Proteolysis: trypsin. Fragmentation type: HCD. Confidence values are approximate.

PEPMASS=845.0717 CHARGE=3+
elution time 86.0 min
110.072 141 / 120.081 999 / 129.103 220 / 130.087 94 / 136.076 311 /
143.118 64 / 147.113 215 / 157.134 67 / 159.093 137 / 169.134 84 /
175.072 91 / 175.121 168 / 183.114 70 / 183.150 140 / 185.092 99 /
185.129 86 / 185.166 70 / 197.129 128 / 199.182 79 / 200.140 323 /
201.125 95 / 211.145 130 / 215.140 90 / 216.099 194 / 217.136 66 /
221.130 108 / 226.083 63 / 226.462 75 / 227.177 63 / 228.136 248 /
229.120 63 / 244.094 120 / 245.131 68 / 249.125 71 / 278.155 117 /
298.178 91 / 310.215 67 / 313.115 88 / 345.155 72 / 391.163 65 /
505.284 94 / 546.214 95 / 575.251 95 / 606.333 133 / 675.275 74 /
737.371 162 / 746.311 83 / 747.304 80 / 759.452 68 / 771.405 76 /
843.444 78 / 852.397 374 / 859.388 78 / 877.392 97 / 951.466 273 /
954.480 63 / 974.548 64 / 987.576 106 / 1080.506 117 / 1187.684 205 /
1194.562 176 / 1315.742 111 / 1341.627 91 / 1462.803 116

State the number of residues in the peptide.
22 residues.

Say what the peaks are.
120.081 -> Imm-F, 129.103 -> y1-H2O, 130.087 -> y1-NH3, 147.113 -> y1, 157.134 -> int AL-CO, 175.072 -> a2, 185.129 -> int AL, 197.129 -> int LT-H2O, 199.182 -> int LL-CO, 200.140 -> int NL-CO, 201.125 -> int EV-CO, 215.140 -> int LT, 216.099 -> int SQ, 217.136 -> int LM-CO, 221.130 -> int TF-CO, 226.083 -> int NE-H2O, 227.177 -> int LL, 228.136 -> int NL, 229.120 -> int EV, 244.094 -> int NE, 245.131 -> int LM, 249.125 -> int TF, 278.155 -> y2, 313.115 -> b3-H2O, 391.163 -> int FNE, 505.284 -> y4, 546.214 -> b5, 606.333 -> y5, 675.275 -> b6-H2O, 737.371 -> y6, 746.311 -> b7-H2O, 747.304 -> b7-NH3, 852.397 -> y7, 859.388 -> b8-H2O, 877.392 -> b8, 951.466 -> y8, 1080.506 -> y9, 1194.562 -> y10, 1341.627 -> y11

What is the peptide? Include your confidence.
DSQNTFALLTTFNEVDMTNLMK
Probability correct: 98%

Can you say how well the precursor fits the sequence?
Computed m/z 845.0698, giving +2.2 ppm error.

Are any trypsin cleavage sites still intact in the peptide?
The peptide contains none.

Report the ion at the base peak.
For m/z 120.081, the assignment is Imm-F: the immonium ion of phenylalanine.

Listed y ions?
y1, y2, y4, y5, y6, y7, y8, y9, y10 and y11.